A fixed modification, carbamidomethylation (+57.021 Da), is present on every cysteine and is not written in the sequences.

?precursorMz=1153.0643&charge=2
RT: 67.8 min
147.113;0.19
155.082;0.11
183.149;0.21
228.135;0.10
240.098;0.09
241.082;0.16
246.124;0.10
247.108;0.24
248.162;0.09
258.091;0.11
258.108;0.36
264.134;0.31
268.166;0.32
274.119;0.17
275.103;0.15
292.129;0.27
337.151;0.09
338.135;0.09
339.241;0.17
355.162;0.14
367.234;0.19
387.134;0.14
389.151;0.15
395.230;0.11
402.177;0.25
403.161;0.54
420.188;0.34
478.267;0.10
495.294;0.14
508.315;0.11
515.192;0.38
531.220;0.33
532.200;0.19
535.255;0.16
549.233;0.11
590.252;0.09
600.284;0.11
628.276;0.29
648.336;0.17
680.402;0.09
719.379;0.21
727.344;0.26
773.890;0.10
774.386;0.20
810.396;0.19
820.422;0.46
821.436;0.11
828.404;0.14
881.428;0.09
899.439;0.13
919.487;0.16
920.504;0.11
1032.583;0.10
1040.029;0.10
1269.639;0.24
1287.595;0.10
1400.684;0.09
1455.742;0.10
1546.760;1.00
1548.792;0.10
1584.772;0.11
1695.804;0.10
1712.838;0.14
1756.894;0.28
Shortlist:
  QYQEPIPCEQLVTALCDIK	0.99
Formula: C100H161N25O33S2
Calculated mass: 2304.1130 Da
Precursor mass error: +0.5 ppm
Taxon: Homo sapiens
Matched peaks: 1546.760 = y13 | 403.161 = b3-NH3 | 820.422 = y7 | 515.192 = internal-PCEQ | 258.108 = internal-QE | 420.188 = b3 | 531.220 = b4-H2O | 264.134 = a2 | 628.276 = b5-H2O | 1756.894 = y15 | 292.129 = b2 | 727.344 = internal-PCEQLV | 402.177 = b3-H2O | 719.379 = y6 | 147.113 = y1 | 532.200 = b4-NH3 | 274.119 = b2-H2O | 648.336 = y5 | 919.487 = y8 | 535.255 = y4 | 389.151 = internal-LCD | 275.103 = b2-NH3 | 355.162 = internal-QEP | 387.134 = internal-PCE | 549.233 = b4 | 258.091 = internal-PC | 1032.583 = y9 | 773.890 = y13^2 | 240.098 = internal-QE-H2O | 337.151 = internal-QEP-H2O

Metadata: Sample source (organism): Homo sapiens. The sample: clinical group: histologically normal; time: adult; material: monocytes; extract: basic reversed-phase peptide fractionation; method: basic reversed-phase fractionation, LTQ Orbitrap Elite; fraction: 12. MS2 fragmentation method: HCD.